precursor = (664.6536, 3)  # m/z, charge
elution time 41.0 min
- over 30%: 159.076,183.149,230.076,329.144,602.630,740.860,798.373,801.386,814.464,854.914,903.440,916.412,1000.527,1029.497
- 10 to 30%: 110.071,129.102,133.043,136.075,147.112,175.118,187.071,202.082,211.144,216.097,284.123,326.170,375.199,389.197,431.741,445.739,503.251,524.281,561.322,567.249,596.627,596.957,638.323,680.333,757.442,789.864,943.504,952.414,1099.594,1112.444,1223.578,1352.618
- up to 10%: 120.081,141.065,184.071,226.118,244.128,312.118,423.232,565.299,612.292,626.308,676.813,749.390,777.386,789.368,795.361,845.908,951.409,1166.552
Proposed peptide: DAPIDKEGHLDYNTFTR (0.75)
Precursor neutral mass: 1990.939 Da
Assigned peaks:
y1 +R 175.118
y3 +FT 423.232
y4 +T 524.281
y5 +N 638.323
y6 +Y 801.386
y7 +D 916.412
y8 +L 1029.497
y9 +H 1166.552
y10 +G 1223.578
y10++ 612.292
y11 +E 1352.618
y11++ 676.813
y12++ +K 740.860
y13++ +D 798.373
y14++ +I 854.914
y15++ +P 903.440
y15+++ 602.630
y16+++ +A 626.308
b2 +DA 187.071
b3 +P 284.123
y13-H2O++ 789.368
y13-NH3++ 789.864
y14-H2O++ 845.908
a2 159.076
internal-PI-CO 183.149
internal-PI 211.144
internal-NT 216.097
internal-DK 244.128
internal-PID 326.170
imm(H) 110.071
imm(F) 120.081
imm(Y) 136.075

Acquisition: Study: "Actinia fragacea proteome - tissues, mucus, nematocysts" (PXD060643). The sample comes from Actinia fragacea. The enzyme used for digestion was trypsin. The measurements were made on Q Exactive HF.